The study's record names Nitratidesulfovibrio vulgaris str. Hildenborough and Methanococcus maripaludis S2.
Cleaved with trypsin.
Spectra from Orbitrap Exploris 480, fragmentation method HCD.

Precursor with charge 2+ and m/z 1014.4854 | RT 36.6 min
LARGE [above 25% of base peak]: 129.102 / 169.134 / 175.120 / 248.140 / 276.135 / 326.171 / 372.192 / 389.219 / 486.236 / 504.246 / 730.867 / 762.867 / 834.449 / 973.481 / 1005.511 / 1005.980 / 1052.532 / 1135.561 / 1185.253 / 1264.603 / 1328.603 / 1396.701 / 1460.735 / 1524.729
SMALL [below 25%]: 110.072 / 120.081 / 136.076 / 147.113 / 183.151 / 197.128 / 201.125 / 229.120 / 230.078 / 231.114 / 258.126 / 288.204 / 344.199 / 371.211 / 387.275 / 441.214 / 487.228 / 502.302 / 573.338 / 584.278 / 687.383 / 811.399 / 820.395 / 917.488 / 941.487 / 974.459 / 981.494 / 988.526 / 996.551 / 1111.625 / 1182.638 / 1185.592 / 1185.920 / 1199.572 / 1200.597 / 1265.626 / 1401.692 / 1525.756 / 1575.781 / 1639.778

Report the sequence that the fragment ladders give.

The precursor ion (m/z 1014.4854, charge 2+) has a neutral mass of 2026.956 Da.

The y ions, taken from the C-terminus, build up from water plus a proton (19.018):
y1 175.120: +156.102 = R
y2 288.204: +113.084 = L/I
y3 387.275: +99.071 = V
y4 502.302: +115.027 = D
y5 573.338: +71.036 = A
y6 687.383: +114.045 = N
y7 834.449: +147.066 = F
y8 981.494: +147.045 = M(+15.99)
y9 1052.532: +71.038 = A
y10 1199.572: +147.040 = M(+15.99)
y11 1328.603: +129.031 = E
y13 1524.729: +196.126 = maybe P + V; order not shown
Step from the final y ion to the whole peptide (MH+): 503.23 = an unassigned stretch

The b series is read from the N-terminus and starts from a proton (1.007):
b2 276.135: +275.128 = maybe F + Q, or K + M(+15.99); order not shown
b3 389.219: +113.084 = L/I
b4 504.246: +115.027 = D

From these steps alone: [275.128]LD[196.126]EM[Oxidation]AM[Oxidation]FNADVLR. Read L as L or I.

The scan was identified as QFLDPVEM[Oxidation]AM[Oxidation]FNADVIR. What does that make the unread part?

QF weighs 275.127, for the gap of 275.128.
PV weighs 196.121, for the gap of 196.126.
Its calculated mass is 2026.949 Da, and the precursor gives 2026.956.

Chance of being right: 0.99
Identified fragments: 120.081 immonium F | 169.134 internal-PV-CO | 175.120 y1 | 197.128 internal-PV | 201.125 internal-LD-CO | 229.120 internal-LD | 248.140 a2 | 258.126 b2-H2O | 276.135 b2 | 288.204 y2 | 326.171 internal-LDP | 371.211 b3-H2O | 372.192 b3-NH3 | 387.275 y3 | 389.219 b3 | 486.236 b4-H2O | 487.228 b4-NH3 | 502.302 y4 | 504.246 b4 | 573.338 y5 | 584.278 b5-NH3 | 687.383 y6 | 730.867 y13-CH4SO++ | 762.867 y13++ | 811.399 b7-H2O | 820.395 y14++ | 834.449 y7 | 917.488 y8-CH4SO | 981.494 y8 | 988.526 y9-CH4SO | 1005.980 parent-NH3++ | 1052.532 y9 | 1135.561 y10-CH4SO | 1199.572 y10 | 1264.603 y11-CH4SO | 1328.603 y11 | 1460.735 y13-CH4SO | 1524.729 y13 | 1639.778 y14